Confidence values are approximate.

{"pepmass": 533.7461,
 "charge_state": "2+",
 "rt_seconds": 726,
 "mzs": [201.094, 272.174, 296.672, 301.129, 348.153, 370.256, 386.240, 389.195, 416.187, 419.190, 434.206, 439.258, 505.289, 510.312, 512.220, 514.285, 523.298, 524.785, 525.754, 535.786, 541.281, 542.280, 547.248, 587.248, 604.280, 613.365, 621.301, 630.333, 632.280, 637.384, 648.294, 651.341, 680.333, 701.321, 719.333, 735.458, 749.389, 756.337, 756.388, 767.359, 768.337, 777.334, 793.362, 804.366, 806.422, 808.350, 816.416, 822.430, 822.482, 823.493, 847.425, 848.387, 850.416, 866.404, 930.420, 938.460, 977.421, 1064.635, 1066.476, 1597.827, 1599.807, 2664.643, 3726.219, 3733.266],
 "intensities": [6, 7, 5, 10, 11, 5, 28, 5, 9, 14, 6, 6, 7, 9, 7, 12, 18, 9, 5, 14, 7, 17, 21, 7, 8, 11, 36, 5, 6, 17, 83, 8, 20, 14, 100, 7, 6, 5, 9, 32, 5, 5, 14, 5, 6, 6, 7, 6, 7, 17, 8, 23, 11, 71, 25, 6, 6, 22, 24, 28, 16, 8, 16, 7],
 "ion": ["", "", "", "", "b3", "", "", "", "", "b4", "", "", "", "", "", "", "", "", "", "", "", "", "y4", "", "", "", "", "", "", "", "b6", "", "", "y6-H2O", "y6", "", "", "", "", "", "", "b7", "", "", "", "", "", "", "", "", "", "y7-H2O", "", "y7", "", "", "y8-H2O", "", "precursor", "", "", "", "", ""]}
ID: AEFATQEDR (prob. 99%)
Modifications: none; Cleavages seen: 6 of 8; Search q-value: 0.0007

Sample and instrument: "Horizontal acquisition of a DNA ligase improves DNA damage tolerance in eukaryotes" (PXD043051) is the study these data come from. The sample analysed here came from Adineta vaga. The sample: material: whole animal soluble protein extract. Cleaved with trypsin. The data come from timsTOF Pro.